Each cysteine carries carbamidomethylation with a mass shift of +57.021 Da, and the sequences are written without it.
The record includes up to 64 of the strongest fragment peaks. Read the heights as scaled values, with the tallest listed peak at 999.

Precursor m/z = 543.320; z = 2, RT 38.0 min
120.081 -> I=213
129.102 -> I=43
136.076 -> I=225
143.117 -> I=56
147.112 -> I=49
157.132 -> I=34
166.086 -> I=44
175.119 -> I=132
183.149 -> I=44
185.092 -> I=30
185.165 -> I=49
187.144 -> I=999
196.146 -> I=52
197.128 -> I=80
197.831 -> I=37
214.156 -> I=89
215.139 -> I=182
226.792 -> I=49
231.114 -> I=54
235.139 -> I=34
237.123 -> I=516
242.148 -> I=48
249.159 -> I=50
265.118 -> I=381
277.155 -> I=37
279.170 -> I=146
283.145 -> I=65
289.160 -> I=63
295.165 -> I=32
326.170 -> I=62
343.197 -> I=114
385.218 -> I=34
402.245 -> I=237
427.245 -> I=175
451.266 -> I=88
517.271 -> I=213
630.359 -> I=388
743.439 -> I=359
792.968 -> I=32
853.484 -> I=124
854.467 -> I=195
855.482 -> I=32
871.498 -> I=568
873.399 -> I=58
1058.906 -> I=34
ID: TIQILDLNR
Chance of being right: 99%
Modifications: none
Matched intensity: 62%
Bonds covered: 7 of 8
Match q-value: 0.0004
Source protein: Polygalacturonase inhibitor-like (OLEA9_A036088, A0A8S0PUF6)
Position in protein: 241-249
Taxon: Olea europaea
Neutral mass: 1084.625 Da
Matched peaks: 175.119 [y1], 289.160 [y2], 402.245 [y3], 517.271 [y4], 630.359 [y5], 743.439 [y6], 871.498 [y7], 215.139 [b2], 343.197 [b3], 385.218 [y3-NH3], 853.484 [y7-H2O], 854.467 [y7-NH3], 427.245 [y7-H2O++], 197.128 [b2-H2O], 326.170 [b3-NH3], 187.144 [a2], 214.156 [int IQ-CO], 242.148 [int IQ]

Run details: Material from Olea europaea subsp. europaea was analysed. The study develops a workflow to analyse proteins and metabolites secreted by olive embryogenic cultures into their liquid conditioned medium, to explore factors affecting somatic embryogenesis competence. Secreted proteins were concentrated by lyophilization, precipitated, and identified by LC-MS/MS, while metabolites were profiled by NMR against fresh control medium. Experimental condition: strain: cultivar Galega vulgar, embryogenic line; material: conditioned culture medium (secretome). Protease for the digest: trypsin. Source instrument: Orbitrap Exploris 240.